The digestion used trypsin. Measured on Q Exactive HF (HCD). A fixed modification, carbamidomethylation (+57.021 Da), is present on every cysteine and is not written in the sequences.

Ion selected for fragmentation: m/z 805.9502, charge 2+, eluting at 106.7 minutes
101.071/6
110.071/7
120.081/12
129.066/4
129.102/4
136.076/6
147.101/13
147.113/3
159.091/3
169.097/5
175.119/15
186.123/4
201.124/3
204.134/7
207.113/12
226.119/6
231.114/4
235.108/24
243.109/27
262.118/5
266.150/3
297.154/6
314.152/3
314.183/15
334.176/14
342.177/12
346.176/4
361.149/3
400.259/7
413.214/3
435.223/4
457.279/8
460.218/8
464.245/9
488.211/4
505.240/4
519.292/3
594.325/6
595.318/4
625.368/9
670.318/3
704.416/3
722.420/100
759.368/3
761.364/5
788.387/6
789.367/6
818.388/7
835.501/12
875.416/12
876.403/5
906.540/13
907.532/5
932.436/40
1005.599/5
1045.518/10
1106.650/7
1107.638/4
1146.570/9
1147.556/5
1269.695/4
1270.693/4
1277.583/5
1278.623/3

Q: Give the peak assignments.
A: 147.113: y1+; 204.134: y2+; 400.259: y4+; 457.279: y5+; 625.368: y7+; 722.420: y8+; 835.501: y9+; 906.540: y10+; 1005.599: y11+; 1106.650: y12+; 129.066: b2+; 243.109: b3+; 342.177: b4+; 505.240: b5+; 129.102: y1-H2O+; 186.123: y2-H2O+; 488.211: b5-NH3+; 759.368: b8-NH3+; 101.071: a2+; 314.183: a4+; 169.097: internal PA; 201.124: internal TV; 226.119: internal PAG; 266.150: internal PPA; 435.223: internal YTVA; 519.292: internal PPAGPV; 136.076: Imm-Y

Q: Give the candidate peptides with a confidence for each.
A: AGNVYTVALPPAGPVGK [firm]

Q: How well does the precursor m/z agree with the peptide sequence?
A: The calculated value is m/z 805.9487, and the resulting error is +1.9 ppm.

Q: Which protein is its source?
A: Cilia- and flagella-associated protein 44 (CFAP44, A8J1V4), residues 335 to 351 (other genes whose proteins hold it: 1).